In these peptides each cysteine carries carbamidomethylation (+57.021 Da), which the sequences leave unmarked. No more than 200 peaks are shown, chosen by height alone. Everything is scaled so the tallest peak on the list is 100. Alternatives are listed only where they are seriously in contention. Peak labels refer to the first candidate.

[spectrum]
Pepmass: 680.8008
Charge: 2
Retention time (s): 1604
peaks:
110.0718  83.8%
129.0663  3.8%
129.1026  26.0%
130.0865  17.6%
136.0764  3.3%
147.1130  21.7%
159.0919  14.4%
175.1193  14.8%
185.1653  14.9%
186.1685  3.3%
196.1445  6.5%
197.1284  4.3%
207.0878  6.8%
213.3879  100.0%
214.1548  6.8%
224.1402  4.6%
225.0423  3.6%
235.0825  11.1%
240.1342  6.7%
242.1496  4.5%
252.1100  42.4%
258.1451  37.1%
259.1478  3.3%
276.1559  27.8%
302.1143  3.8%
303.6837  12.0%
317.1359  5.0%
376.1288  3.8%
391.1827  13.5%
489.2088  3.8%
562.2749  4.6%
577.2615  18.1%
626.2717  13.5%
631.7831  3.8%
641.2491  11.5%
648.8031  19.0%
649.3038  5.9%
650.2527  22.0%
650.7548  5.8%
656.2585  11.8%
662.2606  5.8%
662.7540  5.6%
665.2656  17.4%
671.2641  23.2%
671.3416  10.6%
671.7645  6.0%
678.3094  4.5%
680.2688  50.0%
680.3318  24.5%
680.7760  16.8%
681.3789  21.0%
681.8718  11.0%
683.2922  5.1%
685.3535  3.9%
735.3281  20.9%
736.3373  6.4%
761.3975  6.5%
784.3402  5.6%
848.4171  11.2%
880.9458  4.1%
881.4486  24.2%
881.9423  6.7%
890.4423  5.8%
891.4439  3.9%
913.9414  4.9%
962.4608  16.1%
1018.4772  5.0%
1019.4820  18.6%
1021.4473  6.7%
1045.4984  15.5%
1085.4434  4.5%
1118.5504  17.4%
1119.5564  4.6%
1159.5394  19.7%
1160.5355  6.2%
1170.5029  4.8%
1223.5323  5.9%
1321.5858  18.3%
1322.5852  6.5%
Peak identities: 147.1130 y1 +K; 276.1559 y2 +E; 391.1827 y3 +D; 577.2615 y4 +W; 678.3094 y5 +T; 735.3281 y6 +G; 848.4171 y7 +I; 962.4608 y8 +N; 1223.5323 y10 +NM(ox); 252.1100 b2 +HN; 626.2717 b5 +M(ox)NI; 683.2922 b6 +G; 784.3402 b7 +T; 1085.4434 b9 +WD; 129.1026 y1-H2O; 130.0865 y1-NH3; 258.1451 y2-H2O; 1045.4984 y9-CH4SO; 1159.5394 y10-CH4SO; 235.0825 b2-NH3; 562.2749 b5-CH4SO; 1021.4473 b9-CH4SO; 648.8031 prec-CH4SO++; 302.1143 int WD; 376.1288 int NM(ox)N; 110.0718 immonium H; 159.0919 immonium W; 259.1478 y2-H2O iso1; 649.3038 prec-CH4SO++ iso1; 736.3373 y6 iso1; 1160.5355 y10-CH4SO iso1
Peptide matches:
1) HNM(ox)NIGTWDEK (confidence 0.99)
Mods: oxidation on M3
Molecular formula: C57H85N17O20S
Precursor error: -0.5 ppm
Intensity explained: 46%
Bonds covered: 10 of 10
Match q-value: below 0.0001
Source protein: YTH domain-containing family protein 3 (YTHDF3, Q7Z739)
Protein's organism: Homo sapiens
Order not shown by the fragments: none

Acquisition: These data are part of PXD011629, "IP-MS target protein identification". Proteins were cut into peptides with trypsin. The data were collected using HCD fragmentation.